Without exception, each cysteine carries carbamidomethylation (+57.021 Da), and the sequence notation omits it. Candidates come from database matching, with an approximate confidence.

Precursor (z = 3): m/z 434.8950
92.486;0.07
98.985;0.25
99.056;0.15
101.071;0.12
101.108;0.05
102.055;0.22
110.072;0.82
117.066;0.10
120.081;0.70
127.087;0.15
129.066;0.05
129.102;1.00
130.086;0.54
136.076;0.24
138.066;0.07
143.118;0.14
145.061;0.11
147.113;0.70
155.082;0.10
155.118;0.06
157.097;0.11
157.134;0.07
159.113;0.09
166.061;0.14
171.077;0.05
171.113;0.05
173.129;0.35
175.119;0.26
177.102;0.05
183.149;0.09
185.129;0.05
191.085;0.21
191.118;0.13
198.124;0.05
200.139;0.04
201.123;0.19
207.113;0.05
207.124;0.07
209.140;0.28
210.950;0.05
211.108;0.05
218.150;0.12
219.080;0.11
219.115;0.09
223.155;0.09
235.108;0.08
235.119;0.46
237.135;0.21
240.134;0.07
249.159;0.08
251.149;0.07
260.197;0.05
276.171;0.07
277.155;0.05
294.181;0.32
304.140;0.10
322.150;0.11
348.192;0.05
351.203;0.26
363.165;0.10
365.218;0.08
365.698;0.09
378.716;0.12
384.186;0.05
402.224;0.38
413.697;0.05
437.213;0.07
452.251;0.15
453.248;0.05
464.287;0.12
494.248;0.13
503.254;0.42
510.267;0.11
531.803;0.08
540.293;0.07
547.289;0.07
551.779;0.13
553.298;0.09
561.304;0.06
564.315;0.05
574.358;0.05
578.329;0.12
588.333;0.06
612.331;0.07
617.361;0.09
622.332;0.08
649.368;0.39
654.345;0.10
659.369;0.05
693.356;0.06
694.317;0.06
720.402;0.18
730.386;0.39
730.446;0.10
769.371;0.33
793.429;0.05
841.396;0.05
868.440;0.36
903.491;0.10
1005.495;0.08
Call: ISPHVDTTGTFK
Match confidence: 0.99
Chemical formula: C58H91N15O19 | Explained intensity: 43% | Bond coverage: 9 of 11 | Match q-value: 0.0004 | Order not shown by the fragments: I1-S2, G9-T10
Fragment assignments:
101.11 → imm K
110.07 → imm H
120.08 → imm F
129.10 → y1-H2O
130.09 → y1-NH3
147.11 → y1
173.13 → a2
201.12 → b2
276.17 → y2-H2O
277.16 → y5 2+
294.18 → y2
304.14 → internal-SPH-H2O
322.15 → internal-SPH
452.25 → y4
494.25 → y9-H2O 2+
503.25 → y9 2+
551.78 → y10 2+
553.30 → y5
654.35 → y6
769.37 → y7
868.44 → y8
1005.50 → y9

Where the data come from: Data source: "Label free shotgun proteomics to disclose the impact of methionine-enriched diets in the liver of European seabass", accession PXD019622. The sample was obtained from Dicentrarchus labrax. Digestion protease: trypsin. Source instrument: Q Exactive.